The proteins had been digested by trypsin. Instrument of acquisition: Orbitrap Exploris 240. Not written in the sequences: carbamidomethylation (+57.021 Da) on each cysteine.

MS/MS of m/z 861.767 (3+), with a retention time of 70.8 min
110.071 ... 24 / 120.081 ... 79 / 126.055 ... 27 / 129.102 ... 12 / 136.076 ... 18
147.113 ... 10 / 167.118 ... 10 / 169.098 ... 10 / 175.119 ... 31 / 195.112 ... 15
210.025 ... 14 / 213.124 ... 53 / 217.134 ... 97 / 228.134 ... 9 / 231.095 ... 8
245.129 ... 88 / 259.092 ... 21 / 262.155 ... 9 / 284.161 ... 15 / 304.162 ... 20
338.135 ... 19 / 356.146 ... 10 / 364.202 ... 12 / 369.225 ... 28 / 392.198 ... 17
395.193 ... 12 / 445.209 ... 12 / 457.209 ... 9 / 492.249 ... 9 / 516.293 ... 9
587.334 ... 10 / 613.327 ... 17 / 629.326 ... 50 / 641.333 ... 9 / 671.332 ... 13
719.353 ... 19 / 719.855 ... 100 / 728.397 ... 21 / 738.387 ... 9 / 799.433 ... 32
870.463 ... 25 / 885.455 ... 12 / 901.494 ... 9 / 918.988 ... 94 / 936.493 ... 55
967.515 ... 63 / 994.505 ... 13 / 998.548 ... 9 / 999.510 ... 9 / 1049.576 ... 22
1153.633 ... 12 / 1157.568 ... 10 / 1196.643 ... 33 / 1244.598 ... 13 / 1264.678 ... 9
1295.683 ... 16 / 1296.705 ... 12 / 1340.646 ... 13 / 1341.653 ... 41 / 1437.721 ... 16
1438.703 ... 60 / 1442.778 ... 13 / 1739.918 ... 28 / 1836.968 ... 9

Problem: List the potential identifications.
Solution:
#1 EEPFFPPPAEFVFIHAVPVEER [99%]

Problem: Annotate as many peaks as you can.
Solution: 110.071: imm. H, 120.081: imm. F, 167.118: int PP-CO, 169.098: int PA, 175.119: y1+, 195.112: int PP, 217.134: int PF-CO, 231.095: a2+, 245.129: int PF, 259.092: b2+, 304.162: y2+, 338.135: b3-H2O+, 356.146: b3+, 392.198: int PFF, 395.193: int PPAE, 445.209: int PAEF, 492.249: int PPPAE, 629.326: y5+, 641.333: int PPAEFV, 728.397: y6+, 799.433: y7+, 870.463: y15++, 918.988: y16++, 936.493: y8+, 967.515: y17++, 1049.576: y9+, 1196.643: y10+, 1442.778: y12+, 1739.918: y15+, 1836.968: y16+

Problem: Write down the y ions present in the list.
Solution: y1, y2, y5, y6, y7, y8, y9, y10, y12, y15, y16 and y17.

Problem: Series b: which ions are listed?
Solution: b2 and b3.

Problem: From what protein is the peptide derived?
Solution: Heterogeneous nuclear ribonucleoprotein U-like protein 2 (HNRNPUL2, G1SXA5), residues 436 to 457.